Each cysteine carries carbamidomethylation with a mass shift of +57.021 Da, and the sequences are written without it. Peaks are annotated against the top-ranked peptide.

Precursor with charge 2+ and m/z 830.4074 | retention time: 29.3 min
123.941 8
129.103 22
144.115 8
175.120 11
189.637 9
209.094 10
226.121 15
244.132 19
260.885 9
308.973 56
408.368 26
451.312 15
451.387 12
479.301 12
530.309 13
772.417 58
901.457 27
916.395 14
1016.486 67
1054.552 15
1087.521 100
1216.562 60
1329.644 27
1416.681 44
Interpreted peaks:
| m/z | ion |
|---|---|
| 175.120 | y1 +R |
| 530.309 | y4 +NIQ |
| 772.417 | y7 +GNA |
| 901.457 | y8 +E |
| 1016.486 | y9 +D |
| 1087.521 | y10 +A |
| 1216.562 | y11 +E |
| 1329.644 | y12 +L |
| 1416.681 | y13 +S |
| 244.132 | b2 +DK |
| 226.121 | b2-H2O |
Top hit: DKSLEADEGNANIQR
Reliability: near certain, 99%
Formula: C66H110N22O28
Theoretical neutral mass: 1658.7860 Da
Error: +8.6 ppm
Backbone bonds with an ion: 9 of 14
Species: Homo sapiens
Precursor neutral mass: 1658.800 Da
Order not fixed by the main ion series: D1-K2, G9-A11, N12-Q14

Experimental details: The analysed material came from Homo sapiens. Digest: trypsin. Fragmented by HCD.